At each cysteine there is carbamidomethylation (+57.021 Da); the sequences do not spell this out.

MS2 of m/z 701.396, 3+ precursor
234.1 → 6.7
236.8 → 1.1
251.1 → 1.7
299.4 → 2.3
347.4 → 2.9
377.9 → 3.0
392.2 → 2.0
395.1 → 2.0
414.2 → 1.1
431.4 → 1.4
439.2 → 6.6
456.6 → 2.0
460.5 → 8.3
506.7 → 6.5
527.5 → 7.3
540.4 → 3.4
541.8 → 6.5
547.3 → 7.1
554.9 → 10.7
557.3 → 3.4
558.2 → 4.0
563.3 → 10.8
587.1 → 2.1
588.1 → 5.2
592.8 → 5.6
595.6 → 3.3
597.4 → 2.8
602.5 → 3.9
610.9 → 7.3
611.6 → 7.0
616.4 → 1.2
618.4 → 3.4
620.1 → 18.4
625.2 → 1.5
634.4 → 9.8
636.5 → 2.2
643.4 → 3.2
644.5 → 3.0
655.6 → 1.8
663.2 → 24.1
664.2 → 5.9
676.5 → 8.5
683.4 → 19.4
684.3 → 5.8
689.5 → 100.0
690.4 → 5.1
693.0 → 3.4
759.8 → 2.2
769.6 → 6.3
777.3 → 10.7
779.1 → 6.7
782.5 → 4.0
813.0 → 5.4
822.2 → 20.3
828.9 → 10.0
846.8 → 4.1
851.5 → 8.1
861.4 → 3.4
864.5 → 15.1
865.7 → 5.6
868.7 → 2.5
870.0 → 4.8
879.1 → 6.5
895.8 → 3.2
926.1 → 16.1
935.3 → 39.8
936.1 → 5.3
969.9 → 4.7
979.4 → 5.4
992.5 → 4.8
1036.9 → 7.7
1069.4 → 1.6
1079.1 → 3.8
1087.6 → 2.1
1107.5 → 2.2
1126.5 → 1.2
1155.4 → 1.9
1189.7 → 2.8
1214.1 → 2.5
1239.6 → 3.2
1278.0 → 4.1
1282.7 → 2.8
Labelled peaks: b17++ (935.3); y18+++ or b12++ (663.2); b15++ (822.2); b11++ (620.1); b17-H2O++ (926.1); y8+ (864.5); b10++ (563.3); y7+ (777.3); y6+ (676.5); y4+ (460.5); y5+ (547.3); y2+ (234.1); y8+ 13C (865.7); b7+ (782.5); y3+ (347.4)
Likeliest peptide: DAVLNRLIETLSTESILSK
Probability correct: 0.80
Could also be: DAVINRLIETLSTESILSK (0.20)
Neutral mass: 2101.166 Da

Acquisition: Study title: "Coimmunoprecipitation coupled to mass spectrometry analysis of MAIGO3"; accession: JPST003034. The biological source of the sample is Arabidopsis thaliana. The study seeks proteins that interact with MAIGO3, a plant-specific ER transmembrane protein that stabilizes Golgi-associated ER exit sites in Arabidopsis. GFP-MAIGO3 was immunoprecipitated and co-purified proteins were identified by mass spectrometry. The protein sample was treated with trypsin for digestion. Data were collected on LTQ Orbitrap. Fragment masses are of low resolution, good to about 0.5 m/z.